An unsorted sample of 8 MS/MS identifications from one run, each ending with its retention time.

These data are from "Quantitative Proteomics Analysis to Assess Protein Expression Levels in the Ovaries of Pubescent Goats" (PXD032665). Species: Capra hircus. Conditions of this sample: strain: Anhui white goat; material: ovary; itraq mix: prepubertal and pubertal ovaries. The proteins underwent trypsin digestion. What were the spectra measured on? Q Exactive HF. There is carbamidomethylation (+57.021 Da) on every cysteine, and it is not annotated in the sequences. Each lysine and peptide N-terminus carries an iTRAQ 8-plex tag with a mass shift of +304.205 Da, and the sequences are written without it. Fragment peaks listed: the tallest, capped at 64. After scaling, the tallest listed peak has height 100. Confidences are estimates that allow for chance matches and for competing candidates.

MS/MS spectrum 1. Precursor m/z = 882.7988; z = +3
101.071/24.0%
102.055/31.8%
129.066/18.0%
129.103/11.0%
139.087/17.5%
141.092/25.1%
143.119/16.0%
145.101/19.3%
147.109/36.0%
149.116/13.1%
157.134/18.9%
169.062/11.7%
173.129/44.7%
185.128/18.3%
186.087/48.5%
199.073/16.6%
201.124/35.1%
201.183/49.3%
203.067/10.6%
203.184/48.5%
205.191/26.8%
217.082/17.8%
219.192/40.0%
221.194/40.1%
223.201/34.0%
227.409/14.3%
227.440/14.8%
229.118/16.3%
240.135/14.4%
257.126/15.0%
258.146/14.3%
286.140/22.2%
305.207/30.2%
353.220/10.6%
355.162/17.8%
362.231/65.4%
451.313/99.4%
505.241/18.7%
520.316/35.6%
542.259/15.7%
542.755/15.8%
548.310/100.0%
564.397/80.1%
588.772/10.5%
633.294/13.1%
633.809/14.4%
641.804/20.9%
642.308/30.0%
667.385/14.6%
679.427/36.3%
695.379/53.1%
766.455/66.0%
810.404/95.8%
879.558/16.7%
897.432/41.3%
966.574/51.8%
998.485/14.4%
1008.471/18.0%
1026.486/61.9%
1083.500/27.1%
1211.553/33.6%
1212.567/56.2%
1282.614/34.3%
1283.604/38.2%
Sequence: GWFDSEGQALDGISISDLK 0.99
Peak identities:
101.071 Imm-Q
102.055 Imm-E
157.134 internal AL-CO
173.129 internal IS-CO
185.128 internal AL
186.087 internal GQ
201.124 internal IS
203.067 internal DS
217.082 internal SE
229.118 internal LD
286.140 internal LDG
362.231 b1
451.313 y1
520.316 a2
548.310 b2
564.397 y2
667.385 a3
679.427 y3
695.379 b3
766.455 y4
810.404 b4
897.432 b5
966.574 y6
998.485 a6
1008.471 b6-H2O
1026.486 b6
1083.500 b7
1211.553 b8
1282.614 b9
Retention time: 56.4 min

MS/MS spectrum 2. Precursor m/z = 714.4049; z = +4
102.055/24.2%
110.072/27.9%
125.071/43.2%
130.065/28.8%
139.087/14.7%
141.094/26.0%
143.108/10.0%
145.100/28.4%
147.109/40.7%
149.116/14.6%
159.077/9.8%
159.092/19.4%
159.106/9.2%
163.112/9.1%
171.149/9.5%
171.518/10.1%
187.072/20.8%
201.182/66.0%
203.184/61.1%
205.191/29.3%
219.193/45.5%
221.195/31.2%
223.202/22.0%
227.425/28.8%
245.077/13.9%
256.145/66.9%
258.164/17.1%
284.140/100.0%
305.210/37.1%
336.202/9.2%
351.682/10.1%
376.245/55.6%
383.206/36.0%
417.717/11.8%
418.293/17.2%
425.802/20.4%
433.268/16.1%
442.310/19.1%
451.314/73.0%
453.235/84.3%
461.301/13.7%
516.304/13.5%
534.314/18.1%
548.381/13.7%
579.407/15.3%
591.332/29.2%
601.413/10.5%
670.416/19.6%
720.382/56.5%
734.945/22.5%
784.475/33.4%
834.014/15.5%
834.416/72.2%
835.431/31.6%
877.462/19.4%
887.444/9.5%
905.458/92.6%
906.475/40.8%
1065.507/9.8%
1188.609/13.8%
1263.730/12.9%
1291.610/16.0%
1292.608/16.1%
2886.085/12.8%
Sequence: AGTGENAPWVVEDELVKK 0.99
Peak identities:
102.055 Imm-E
159.092 Imm-W
305.210 tag ion
376.245 b1
383.206 internal PWV
433.268 b2
442.310 y2^2+
451.314 y1
516.304 b3-H2O
534.314 b3
548.381 y4^2+
591.332 b4
670.416 y6^2+
720.382 b5
734.945 y7^2+
784.475 y8^2+
834.014 y9^2+
834.416 b6
877.462 a7
887.444 b7-H2O
905.458 b7
1188.609 b9
Retention time: 45.0 min

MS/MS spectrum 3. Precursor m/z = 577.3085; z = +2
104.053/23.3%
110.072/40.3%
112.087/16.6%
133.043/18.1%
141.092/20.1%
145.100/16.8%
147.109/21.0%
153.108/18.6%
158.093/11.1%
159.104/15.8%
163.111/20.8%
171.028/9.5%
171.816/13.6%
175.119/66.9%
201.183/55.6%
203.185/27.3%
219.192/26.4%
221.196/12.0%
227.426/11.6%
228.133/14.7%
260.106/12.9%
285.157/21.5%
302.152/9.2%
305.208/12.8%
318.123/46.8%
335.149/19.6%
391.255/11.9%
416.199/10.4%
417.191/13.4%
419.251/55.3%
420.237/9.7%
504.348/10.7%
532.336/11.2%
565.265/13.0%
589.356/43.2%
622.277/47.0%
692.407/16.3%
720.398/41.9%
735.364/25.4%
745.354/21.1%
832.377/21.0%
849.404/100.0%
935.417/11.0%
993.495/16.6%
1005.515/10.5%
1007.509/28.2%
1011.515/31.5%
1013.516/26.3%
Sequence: NLGMVCR 0.99
Peak identities:
104.053 Imm-M
112.087 Imm-R-NH3
133.043 Imm-C(cam)
158.093 y1-NH3
175.119 y1
302.152 internal LGM
318.123 y2-NH3
335.149 y2
391.255 a1
417.191 y3-NH3
419.251 b1
504.348 a2
532.336 b2
565.265 y4
589.356 b3
622.277 y5
692.407 a4
720.398 b4
735.364 y6
Retention time: 30.5 min

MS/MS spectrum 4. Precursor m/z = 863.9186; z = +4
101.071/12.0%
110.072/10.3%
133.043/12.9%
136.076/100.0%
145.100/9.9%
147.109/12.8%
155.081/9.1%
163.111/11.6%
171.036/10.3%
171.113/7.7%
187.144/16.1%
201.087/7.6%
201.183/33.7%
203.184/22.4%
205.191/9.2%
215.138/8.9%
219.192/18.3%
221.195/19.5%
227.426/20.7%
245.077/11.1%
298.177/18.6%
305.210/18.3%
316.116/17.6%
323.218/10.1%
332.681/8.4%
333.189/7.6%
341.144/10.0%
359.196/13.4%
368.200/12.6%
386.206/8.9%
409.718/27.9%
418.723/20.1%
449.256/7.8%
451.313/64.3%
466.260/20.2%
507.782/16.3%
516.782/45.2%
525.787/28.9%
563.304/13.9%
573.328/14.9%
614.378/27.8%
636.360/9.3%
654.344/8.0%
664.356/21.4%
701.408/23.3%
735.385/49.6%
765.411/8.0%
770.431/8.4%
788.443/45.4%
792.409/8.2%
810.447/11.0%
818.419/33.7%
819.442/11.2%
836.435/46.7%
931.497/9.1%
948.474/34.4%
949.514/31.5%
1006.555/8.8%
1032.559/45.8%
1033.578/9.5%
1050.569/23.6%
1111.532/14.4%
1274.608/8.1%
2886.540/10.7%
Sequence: SGNTATLTISGLQAEDEADYYCSSYK 0.99
Peak identities:
101.071 Imm-Q
133.043 Imm-C(cam)
136.076 Imm-Y
171.113 internal GL
187.144 internal TL-CO
201.087 internal AE
215.138 internal TL
245.077 internal ED
305.210 tag ion
386.206 y4-NH3^2+
449.256 b2
451.313 y1
563.304 b3
614.378 y2
636.360 a4
664.356 b4
701.408 y3
735.385 b5
770.431 y4-H2O
788.443 y4
818.419 b6-H2O
836.435 b6
931.497 b7-H2O
948.474 y5
949.514 b7
1032.559 b8-H2O
1050.569 b8
1111.532 y6
1274.608 y7
Retention time: 46.1 min

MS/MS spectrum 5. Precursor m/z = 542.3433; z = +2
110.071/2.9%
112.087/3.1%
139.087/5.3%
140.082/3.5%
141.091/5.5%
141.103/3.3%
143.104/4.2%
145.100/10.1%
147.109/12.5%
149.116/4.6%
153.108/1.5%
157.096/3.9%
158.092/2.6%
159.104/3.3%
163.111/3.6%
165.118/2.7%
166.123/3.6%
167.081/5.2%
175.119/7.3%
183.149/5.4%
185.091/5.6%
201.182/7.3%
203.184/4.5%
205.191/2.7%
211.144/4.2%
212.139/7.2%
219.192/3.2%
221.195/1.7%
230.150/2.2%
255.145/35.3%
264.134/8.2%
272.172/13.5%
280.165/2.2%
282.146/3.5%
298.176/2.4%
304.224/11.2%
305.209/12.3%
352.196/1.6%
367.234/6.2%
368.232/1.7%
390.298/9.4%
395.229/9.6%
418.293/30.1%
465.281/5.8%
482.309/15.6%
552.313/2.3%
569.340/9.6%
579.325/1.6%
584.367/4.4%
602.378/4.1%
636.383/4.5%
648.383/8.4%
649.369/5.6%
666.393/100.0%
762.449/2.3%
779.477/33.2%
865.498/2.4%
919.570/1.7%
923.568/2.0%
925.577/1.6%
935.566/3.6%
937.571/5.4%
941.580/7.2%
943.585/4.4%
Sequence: IPSPLPR 0.85 / LPSPLPR 0.10
Leucine and isoleucine cannot be told apart here.
Peak identities (first sequence):
112.087 Imm-R-NH3
157.096 internal PS-CO
158.092 y1-NH3
167.081 internal PS-H2O
175.119 y1
183.149 internal PL-CO
185.091 internal PS
211.144 internal PL
255.145 y2-NH3
264.134 internal PSP-H2O
272.172 y2
280.165 internal SPL-H2O
282.146 internal PSP
298.176 internal SPL
368.232 y3-NH3
390.298 a1
395.229 internal PSPL
418.293 b1
465.281 y4-NH3
482.309 y4
552.313 y5-NH3
569.340 y5
584.367 b3-H2O
602.378 b3
648.383 y6-H2O
649.369 y6-NH3
666.393 y6
Retention time: 38.0 min

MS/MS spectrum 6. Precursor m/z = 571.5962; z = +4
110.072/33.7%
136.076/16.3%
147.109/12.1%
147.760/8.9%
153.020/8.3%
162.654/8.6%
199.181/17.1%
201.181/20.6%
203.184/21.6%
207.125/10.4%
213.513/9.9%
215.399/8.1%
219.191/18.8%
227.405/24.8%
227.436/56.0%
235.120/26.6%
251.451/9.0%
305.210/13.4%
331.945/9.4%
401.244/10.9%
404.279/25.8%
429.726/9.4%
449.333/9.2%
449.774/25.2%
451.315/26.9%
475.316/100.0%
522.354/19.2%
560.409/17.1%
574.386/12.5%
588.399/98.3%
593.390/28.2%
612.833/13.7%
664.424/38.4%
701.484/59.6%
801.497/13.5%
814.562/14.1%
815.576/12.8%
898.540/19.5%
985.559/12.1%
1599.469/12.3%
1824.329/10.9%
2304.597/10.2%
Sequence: VALLLLDQGASPHAAAK 0.99
Peak identities:
110.072 Imm-H
305.210 tag ion
401.244 y5^2+
404.279 b1
449.774 y6^2+
451.315 y1
475.316 b2
522.354 y2
560.409 a3
588.399 b3
593.390 y3
612.833 y10-NH3^2+
664.424 y4
701.484 b4
801.497 y5
814.562 b5
898.540 y6
985.559 y7
Retention time: 51.9 min

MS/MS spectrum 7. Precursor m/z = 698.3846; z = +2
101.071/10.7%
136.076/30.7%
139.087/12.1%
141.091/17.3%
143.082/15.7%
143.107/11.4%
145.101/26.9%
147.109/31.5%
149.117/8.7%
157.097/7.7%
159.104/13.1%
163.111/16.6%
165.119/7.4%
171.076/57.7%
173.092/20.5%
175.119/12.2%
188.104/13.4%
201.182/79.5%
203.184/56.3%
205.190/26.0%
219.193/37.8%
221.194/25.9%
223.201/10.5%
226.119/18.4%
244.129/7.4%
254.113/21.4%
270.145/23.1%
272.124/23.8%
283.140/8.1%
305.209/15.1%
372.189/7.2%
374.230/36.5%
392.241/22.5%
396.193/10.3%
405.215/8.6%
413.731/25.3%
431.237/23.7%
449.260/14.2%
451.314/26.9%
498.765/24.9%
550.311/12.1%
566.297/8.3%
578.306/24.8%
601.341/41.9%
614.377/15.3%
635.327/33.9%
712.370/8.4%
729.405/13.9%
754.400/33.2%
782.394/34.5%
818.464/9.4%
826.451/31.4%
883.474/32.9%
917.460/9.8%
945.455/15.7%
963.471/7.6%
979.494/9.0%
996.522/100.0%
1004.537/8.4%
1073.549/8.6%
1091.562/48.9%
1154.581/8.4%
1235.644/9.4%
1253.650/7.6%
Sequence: SGEGFYK 0.99
Peak identities:
136.076 Imm-Y
305.209 tag ion
392.241 b1
449.260 b2
451.314 y1
550.311 a3
578.306 b3
614.377 y2
635.327 b4
754.400 a5
782.394 b5
818.464 y4
917.460 a6
945.455 b6
1004.537 y6
Retention time: 29.1 min

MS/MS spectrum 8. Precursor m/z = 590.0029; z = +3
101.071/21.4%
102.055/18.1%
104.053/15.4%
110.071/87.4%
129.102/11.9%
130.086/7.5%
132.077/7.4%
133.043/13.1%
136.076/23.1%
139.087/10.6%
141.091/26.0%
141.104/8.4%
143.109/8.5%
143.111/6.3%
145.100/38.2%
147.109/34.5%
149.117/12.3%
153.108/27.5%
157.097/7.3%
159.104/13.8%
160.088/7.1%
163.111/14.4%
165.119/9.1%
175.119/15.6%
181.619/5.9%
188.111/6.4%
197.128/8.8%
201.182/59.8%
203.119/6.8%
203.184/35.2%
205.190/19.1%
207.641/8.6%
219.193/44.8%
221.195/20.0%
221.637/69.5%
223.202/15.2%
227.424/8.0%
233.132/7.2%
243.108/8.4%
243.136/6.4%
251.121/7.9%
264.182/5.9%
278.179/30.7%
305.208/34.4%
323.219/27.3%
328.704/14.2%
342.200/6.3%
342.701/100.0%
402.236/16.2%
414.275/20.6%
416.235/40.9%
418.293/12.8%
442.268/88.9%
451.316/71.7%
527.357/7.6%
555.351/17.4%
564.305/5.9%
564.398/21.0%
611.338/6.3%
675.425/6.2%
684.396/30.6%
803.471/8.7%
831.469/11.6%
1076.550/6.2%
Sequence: HLEFMNQLK 0.99
Peak identities:
101.071 Imm-Q
102.055 Imm-E
104.053 Imm-M
110.071 Imm-H
221.637 b1^2+
243.108 internal NQ
278.179 b2^2+
342.701 b3^2+
414.275 a1
416.235 b4^2+
442.268 b1
451.316 y1
527.357 a2
555.351 b2
564.398 y2
675.425 y3-NH3
684.396 b3
803.471 a4
831.469 b4
1076.550 b6
Retention time: 39.4 min